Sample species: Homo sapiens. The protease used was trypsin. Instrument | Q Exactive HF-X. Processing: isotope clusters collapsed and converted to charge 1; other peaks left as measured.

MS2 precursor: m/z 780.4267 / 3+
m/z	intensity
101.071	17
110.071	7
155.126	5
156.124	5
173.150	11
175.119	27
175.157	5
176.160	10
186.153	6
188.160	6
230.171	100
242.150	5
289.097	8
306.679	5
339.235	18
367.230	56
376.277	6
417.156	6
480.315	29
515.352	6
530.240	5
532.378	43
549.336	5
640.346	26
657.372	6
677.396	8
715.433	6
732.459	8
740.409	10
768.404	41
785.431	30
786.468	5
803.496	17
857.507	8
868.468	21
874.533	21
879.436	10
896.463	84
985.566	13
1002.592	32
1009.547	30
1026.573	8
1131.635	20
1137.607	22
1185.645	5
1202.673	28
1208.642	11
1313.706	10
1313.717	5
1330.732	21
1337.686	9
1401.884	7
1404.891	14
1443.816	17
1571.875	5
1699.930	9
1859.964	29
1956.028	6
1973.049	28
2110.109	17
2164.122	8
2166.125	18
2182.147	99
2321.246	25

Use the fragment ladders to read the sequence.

The neutral mass calculated from the precursor m/z 780.4267 and charge 3+ is 2338.258 Da.

y fragments, read from the C-terminus, starting with one water and one proton (19.018):
y1 175.119: +156.101 = R
y2 532.378: +357.259 = K(+229.16)
y4 732.459: +200.081 = perhaps A + E (order unknown)
y5 803.496: +71.037 = A
y6 874.533: +71.037 = A
y7 1002.592: +128.059 = Q
y8 1131.635: +129.043 = E
y9 1202.673: +71.038 = A
y10 1330.732: +128.059 = Q
y11 1443.816: +113.084 = L/I
y12 1571.875: +128.059 = Q
y13 1699.930: +128.055 = Q
y14 1859.964: +160.034 = C(+57.02)
y15 1973.049: +113.085 = L/I
Gap between the last y ion and the whole peptide (MH+): 366.22 = H with the terminal +229.16

b-ion series, N-terminus onward, starting at 1.007 (a proton):
b1 367.230: +366.223 = H with the terminal +229.16
b2 480.315: +113.085 = L/I
b3 640.346: +160.031 = C(+57.02)
b4 768.404: +128.058 = Q
b5 896.463: +128.059 = Q
b6 1009.547: +113.084 = L/I
b7 1137.607: +128.060 = Q
b8 1208.642: +71.035 = A
b9 1337.686: +129.044 = E

From these steps alone: [TMT6plex]-HLC[Carbamidomethyl]QQLQAEQAA[gap 200.081]K[TMT6plex]R. L stands for leucine or isoleucine, which have the same mass.

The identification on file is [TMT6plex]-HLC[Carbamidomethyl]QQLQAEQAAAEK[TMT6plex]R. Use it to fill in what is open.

AE weighs 200.080, for the gap of 200.081.
The whole peptide comes to 2338.258 Da, against 2338.258 measured.

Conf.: near certain
Fragment annotation:
175.119 → y1
532.378 → y2
732.459 → y4
803.496 → y5
874.533 → y6
1002.592 → y7
1131.635 → y8
1202.673 → y9
1330.732 → y10
1443.816 → y11
1571.875 → y12
1699.930 → y13
1859.964 → y14
1973.049 → y15
367.230 → b1
480.315 → b2
640.346 → b3
768.404 → b4
896.463 → b5
1009.547 → b6
1137.607 → b7
1208.642 → b8
1337.686 → b9
515.352 → y2-NH3
715.433 → y4-NH3
786.468 → y5-NH3
857.507 → y6-NH3
985.566 → y7-NH3
1185.645 → y9-NH3
1313.706 → y10-NH3
1956.028 → y15-NH3
879.436 → b5-NH3
339.235 → a1
740.409 → a4
868.468 → a5
242.150 → QL internal
289.097 → C[Carbamidomethyl]Q internal
417.156 → C[Carbamidomethyl]QQ internal
530.240 → LC[Carbamidomethyl]QQ internal
101.071 → imm(Q)
110.071 → imm(H)
230.171 → cleaved tag